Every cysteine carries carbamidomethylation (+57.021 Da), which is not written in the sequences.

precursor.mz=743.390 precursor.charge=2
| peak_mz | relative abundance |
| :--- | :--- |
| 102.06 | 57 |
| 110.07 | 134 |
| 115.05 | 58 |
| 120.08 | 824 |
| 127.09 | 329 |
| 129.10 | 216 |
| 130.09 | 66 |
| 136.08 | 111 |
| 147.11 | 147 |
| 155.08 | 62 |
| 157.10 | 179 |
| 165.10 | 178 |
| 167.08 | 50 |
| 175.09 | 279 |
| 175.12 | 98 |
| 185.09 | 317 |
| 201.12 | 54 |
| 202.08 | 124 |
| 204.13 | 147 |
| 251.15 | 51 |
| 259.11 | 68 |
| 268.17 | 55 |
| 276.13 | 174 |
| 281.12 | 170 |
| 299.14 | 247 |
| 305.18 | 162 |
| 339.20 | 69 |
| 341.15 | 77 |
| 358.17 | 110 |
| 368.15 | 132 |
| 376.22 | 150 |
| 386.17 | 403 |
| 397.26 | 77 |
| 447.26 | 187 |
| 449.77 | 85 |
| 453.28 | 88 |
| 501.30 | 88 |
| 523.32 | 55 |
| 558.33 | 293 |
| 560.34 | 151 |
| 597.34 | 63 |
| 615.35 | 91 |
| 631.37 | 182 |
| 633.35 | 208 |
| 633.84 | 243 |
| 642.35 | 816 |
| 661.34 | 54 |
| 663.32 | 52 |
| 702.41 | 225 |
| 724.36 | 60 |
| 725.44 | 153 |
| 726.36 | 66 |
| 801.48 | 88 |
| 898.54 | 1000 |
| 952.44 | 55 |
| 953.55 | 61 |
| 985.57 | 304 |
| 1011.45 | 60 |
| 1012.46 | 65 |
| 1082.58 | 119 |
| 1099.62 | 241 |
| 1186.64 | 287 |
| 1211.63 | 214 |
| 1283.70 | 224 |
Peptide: AMPSNSPVAALAATGK (prob. 0.99)
PTMs: none
Molecular formula: C63H108N18O21S
Cleavages seen: 14 of 15
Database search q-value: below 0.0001
From protein: Vesicle-associated membrane protein-associated protein B (Vapb, Q9QY76)
Observed mass: 1484.765 Da
Order taken from the database: A1-M2
Peak identities:
- 129.10: y1-H2O
- 130.09: y1-NH3
- 147.11: y1
- 157.10: int(PS-CO)
- 167.08: int(PS-H2O)
- 175.09: a2
- 185.09: int(PS)
- 202.08: int(SN)
- 204.13: y2
- 268.17: int(PVA)
- 281.12: int(PSN-H2O)
- 299.14: int(PSN)
- 305.18: y3
- 339.20: int(PVAA)
- 376.22: y4
- 386.17: int(PSNS)
- 447.26: y5
- 449.77: y10++
- 523.32: int(PVAALA)
- 560.34: y6
- 631.37: y7
- 633.35: y14-H2O++
- 633.84: y14-NH3++
- 642.35: y14++
- 702.41: y8
- 801.48: y9
- 898.54: y10
- 985.57: y11
- 1082.58: y12-NH3
- 1099.62: y12
- 1186.64: y13
- 1283.70: y14

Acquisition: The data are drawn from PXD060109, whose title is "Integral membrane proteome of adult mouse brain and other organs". Material from Mus musculus was analysed. Peptides were produced with trypsin as the protease.